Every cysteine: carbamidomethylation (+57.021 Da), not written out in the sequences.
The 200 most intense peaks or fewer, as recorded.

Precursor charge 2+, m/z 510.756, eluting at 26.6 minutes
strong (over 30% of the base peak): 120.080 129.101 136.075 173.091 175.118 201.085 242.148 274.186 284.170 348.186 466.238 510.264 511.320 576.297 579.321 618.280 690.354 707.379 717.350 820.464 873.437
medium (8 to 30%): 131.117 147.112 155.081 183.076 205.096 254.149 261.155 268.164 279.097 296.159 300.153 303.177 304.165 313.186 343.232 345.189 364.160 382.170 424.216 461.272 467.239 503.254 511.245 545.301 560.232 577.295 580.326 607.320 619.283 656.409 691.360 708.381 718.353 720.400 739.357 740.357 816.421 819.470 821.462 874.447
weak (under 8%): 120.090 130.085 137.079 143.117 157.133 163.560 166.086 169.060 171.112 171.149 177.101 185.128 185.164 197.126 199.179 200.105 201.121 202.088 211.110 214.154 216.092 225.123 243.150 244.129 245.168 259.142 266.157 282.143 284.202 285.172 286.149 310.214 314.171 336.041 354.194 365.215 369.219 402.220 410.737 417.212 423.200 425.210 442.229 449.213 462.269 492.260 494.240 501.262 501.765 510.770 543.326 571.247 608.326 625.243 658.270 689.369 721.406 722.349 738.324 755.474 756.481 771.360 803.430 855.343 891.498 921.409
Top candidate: FGVVDNDVR, probability 0.90
Mods: none; Calculated mass: 1019.5036 Da; Explained intensity: 20%; Backbone bonds with an ion: 7 of 8; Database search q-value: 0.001; Organism: Caenorhabditis elegans; Observed mass: 1019.497 Da; Residues the ladder does not order: N6-D7
What each peak is:
120.080	immonium F
175.118	y_1
177.101	a_2
205.096	b_2
274.186	y_2
304.165	b_3
314.171	internal VVD
503.254	y_4
618.280	y_5
619.283	y_5 M+1
717.350	y_6
718.353	y_6 M+1
816.421	y_7
873.437	y_8
874.447	y_8 M+1

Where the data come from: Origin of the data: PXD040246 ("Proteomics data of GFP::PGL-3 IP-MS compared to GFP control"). The sample was obtained from Caenorhabditis elegans. Conditions of this sample: material: embryos; treatment: heat stress (26 °C); extract: GFP-Trap immunoprecipitation. enzyme=trypsin. Mass spectrometer: Orbitrap Exploris 480. Fragmentation method: HCD.